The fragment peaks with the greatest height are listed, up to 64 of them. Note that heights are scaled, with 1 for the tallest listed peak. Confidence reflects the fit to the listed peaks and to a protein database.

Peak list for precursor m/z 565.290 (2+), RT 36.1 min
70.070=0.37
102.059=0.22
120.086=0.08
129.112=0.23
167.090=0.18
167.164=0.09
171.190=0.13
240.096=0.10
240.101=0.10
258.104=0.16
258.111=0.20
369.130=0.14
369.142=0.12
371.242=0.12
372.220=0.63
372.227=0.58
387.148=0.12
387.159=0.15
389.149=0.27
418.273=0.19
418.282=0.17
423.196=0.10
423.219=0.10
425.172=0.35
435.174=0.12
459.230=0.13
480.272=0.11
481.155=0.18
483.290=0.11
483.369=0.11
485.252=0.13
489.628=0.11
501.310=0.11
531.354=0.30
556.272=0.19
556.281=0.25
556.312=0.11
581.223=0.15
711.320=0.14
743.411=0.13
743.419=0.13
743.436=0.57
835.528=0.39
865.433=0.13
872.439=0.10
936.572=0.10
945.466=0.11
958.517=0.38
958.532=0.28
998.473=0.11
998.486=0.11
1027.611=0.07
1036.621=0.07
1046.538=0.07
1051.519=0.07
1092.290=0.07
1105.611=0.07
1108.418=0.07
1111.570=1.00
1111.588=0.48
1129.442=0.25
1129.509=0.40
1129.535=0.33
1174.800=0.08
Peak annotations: y4 at 418.27; y5 +L at 531.35; y7 +PD at 743.44; y7++ at 372.22; b2 +QE at 258.11; b3 +E at 387.15; b9 at 998.47; b2-H2O at 240.10; b3-H2O at 369.14; b5-H2O at 581.22; precursor-H2O++ at 556.28
Proposed peptide: QEEPDLKTGL
Confidence: high, 99%
Other contenders: none found
Molecular formula: C48H80N12O19; Monoisotopic mass: 1128.5663 Da; Explained intensity: 21%; Protein match: Protein HEXIM1 (HEXIM1, O94992); Protein positions: 215-224; Species: Homo sapiens; Neutral mass: 1128.565 Da

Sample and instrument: Material from Homo sapiens was analysed. The study asks whether the peptide-editing chaperone tapasin focuses the MHC class I peptide repertoire toward high-affinity ligands. MHC class I peptides were eluted from 721.220 cells engineered to express tapasin and one of three closely related allomorphs: HLA-B*44:02 (tapasin dependent), HLA-B*44:05 (tapasin independent) or HLA-B*44:05 W147A (tapasin dependent). The peptides of each line were fractionated into pools and analysed by mass spectrometry. Non-denaturing cell lysis, MHC class I immunoaffinity purification with pan-HLA class I antibody W6/32, acid elution of peptides, fractionation into 9 peptide pools per line; DDA on a SCIEX TripleTOF 5600+. The peptides were not produced by a protease digestion step. Mass spectrometer: TripleTOF 5600.